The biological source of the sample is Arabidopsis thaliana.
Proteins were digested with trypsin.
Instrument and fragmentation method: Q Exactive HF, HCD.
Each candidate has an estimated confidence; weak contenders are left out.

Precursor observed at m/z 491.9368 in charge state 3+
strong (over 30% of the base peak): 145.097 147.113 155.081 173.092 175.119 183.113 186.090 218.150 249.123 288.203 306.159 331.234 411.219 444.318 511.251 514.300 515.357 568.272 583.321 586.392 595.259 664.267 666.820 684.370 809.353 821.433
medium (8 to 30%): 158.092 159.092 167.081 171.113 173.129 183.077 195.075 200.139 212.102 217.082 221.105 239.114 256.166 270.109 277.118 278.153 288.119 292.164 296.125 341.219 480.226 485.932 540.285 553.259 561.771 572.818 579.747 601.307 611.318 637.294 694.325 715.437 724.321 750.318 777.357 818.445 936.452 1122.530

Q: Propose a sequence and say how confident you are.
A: QGDKVGSSEAALLAK, confident, 99%

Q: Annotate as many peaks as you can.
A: {"147.113": "y1", "158.092": "a2", "186.090": "b2", "200.139": "y2-H2O", "218.150": "y2", "256.166": "AAL internal", "270.109": "SEA-H2O internal", "288.119": "SEA internal", "331.234": "y3", "444.318": "y4", "480.226": "b10++", "485.932": "precursor-H2O+++", "511.251": "b5-NH3", "515.357": "y5", "568.272": "b6-NH3", "586.392": "y6", "715.437": "y7"}

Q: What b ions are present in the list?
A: b2 and b10.

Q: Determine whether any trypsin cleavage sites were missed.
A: Yes; the enzyme missed 1, after K4.

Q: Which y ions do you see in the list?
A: y1, y2, y3, y4, y5, y6 and y7.

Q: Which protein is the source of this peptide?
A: Large ribosomal subunit protein uL10y (RPP0B, Q42112), residues 165 to 179 (shared; other genes: 4).